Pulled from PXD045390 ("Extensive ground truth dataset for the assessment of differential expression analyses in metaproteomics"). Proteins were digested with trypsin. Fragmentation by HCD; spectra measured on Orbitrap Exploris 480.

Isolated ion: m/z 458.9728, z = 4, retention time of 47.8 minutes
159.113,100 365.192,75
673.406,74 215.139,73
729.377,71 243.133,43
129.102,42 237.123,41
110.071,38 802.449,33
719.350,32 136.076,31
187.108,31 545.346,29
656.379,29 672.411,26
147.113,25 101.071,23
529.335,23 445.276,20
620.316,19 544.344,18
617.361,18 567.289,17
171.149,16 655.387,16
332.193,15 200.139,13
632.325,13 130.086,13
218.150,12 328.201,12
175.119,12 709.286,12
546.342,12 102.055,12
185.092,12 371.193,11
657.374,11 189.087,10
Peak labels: 147.113: y1 +K | 218.150: y2 +A | 529.335: y5 +PIT | 129.102: y1-H2O | 130.086: y1-NH3 | 200.139: y2-H2O | 237.123: a2 | 110.071: imm(H) | 136.076: imm(Y)
Shortlist:
1. TYC[Carbamidomethyl]HLGTGNYHPITAK	low, 60%
2. another sequence or form	low, 40%
Measured neutral mass: 1831.862 Da
Looks chimeric with: LEQVLNAK [z=2] - 243.133: b2 | 332.193: y3 | 371.193: b3 | 445.276: y4 | 544.344: y5